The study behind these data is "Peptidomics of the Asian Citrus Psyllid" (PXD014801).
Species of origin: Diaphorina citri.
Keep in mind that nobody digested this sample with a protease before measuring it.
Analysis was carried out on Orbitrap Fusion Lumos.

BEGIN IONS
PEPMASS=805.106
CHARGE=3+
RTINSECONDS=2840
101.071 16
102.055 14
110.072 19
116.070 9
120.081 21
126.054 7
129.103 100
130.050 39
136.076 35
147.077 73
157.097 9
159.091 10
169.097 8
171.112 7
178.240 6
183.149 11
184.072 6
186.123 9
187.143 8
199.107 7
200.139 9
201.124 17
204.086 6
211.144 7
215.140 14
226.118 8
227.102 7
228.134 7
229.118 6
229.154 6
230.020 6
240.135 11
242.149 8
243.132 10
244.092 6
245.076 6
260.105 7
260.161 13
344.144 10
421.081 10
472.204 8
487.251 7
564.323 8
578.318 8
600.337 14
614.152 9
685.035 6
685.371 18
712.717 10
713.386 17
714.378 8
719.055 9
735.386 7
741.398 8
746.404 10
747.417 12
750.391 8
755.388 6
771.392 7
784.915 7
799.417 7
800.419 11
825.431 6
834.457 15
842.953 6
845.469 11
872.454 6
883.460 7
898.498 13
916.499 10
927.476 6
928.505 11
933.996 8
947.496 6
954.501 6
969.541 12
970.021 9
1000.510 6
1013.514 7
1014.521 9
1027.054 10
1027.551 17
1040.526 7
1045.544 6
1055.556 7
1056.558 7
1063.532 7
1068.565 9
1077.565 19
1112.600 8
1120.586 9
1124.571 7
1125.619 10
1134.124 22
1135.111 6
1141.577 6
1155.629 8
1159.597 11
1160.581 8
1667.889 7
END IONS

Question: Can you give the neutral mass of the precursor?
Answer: 2412.296 Da, from (m/z − 1.00728) × 3.

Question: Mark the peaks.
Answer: 147.077 is y1 +Q, 260.161 is y2 +L, 746.404 is y7, 845.469 is y8 +V, 916.499 is y9 +A, 1159.597 is y11 +DQ, 344.144 is b3 +DDL, 472.204 is b4 +Q, 713.386 is b6 +KL, 800.419 is b7 +S, 928.505 is b8 +K, 1056.558 is b9 +Q, 1155.629 is b10 +V, 578.318 is b10^2, 685.371 is b12^2 +VD, 784.915 is b14^2 +QA, 1667.889 is b15 +V, 834.457 is b15^2, 898.498 is b16^2 +K, 969.541 is b18^2 +AA, 1027.054 is b19^2 +D, 1077.565 is b20^2 +T, 1134.124 is b21^2 +L, 130.050 is y1-NH3, 242.149 is y2-H2O, 243.132 is y2-NH3, 1027.551 is y10-NH3, 1141.577 is y11-H2O, 825.431 is b15-H2O^2, 1068.565 is b20-H2O^2, 1125.619 is b21-NH3^2, 799.417 is parent-NH3^3, 101.071 is Imm-Q

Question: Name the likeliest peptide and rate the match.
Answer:
1. DDLQKLSKQVVDQAVKAADTLQ, 99%